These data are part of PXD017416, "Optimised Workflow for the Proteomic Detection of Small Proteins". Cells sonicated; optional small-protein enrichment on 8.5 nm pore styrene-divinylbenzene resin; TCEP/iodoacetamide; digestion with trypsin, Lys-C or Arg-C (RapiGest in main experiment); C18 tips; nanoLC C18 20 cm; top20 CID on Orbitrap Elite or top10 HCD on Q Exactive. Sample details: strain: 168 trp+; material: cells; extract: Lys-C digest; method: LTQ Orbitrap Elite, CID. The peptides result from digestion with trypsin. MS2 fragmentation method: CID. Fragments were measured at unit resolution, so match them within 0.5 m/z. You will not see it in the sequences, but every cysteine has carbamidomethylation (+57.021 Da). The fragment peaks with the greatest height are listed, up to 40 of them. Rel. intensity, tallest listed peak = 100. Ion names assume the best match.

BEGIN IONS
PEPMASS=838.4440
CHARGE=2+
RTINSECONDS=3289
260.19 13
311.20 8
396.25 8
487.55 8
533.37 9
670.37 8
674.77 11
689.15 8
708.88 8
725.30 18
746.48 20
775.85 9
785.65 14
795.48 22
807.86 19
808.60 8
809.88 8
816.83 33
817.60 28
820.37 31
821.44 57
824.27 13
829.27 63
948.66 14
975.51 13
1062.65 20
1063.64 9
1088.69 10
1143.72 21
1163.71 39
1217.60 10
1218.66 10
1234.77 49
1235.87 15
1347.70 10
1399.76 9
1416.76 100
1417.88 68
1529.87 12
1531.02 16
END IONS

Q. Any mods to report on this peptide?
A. None to report.

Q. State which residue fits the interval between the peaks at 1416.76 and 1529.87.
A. gap=113.11; residue=leucine or isoleucine (L/I); residue mass=113.08

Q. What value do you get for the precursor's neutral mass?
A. 1674.873 Da, which is the difference m/z − 1.00728 multiplied by 2.

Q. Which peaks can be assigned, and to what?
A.
260.19 y2+
311.20 b4-H2O+
533.37 y5+
674.77 y13++
708.88 b15++
725.30 y14++
746.48 y7+
829.27 parent-H2O++
948.66 y9+
1062.65 y10+
1063.64 y10+ iso1
1143.72 b12+
1163.71 y11+
1217.60 y12-NH3+
1218.66 y12-NH3+ iso1
1234.77 y12+
1235.87 y12+ iso1
1347.70 y13+
1399.76 b15-NH3+
1416.76 b15+
1417.88 b15+ iso1
1529.87 b16+

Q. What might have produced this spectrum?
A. GAVTIATNMAGRGTDIK (99%)

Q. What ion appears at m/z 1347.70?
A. It is y13+ at m/z 1347.70: the last 13 residues (IATNMAGRGTDIK), charge 1+.

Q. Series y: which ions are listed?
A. y2, y5, y7, y9, y10, y11, y12, y13 and y14.

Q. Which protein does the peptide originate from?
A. Protein translocase subunit SecA (secA, P28366), residues 478 to 494.

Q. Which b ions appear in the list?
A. b12, b15 and b16.